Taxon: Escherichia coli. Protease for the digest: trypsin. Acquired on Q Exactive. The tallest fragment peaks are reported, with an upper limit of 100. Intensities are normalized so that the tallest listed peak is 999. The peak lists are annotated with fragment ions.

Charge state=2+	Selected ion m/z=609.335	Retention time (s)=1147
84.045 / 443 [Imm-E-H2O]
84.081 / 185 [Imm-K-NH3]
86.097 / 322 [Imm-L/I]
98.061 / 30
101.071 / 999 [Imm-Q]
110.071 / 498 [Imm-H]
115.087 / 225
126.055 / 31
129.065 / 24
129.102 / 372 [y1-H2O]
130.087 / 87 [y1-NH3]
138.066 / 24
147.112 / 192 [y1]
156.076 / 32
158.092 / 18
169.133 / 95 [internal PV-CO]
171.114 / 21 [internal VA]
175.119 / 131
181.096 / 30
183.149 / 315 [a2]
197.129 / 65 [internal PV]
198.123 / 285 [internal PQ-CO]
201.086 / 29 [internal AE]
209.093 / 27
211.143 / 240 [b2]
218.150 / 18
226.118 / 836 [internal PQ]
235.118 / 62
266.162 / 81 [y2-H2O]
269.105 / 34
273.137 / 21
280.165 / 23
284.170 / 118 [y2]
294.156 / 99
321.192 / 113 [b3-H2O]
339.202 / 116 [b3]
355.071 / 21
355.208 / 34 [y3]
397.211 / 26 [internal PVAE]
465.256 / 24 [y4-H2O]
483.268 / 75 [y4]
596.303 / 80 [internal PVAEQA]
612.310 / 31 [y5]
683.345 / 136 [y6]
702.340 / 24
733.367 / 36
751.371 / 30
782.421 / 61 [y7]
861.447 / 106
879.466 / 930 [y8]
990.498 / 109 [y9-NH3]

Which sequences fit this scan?
LPQPVAEQAHK (0.99)

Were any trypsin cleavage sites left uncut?
Missed cleavages: none.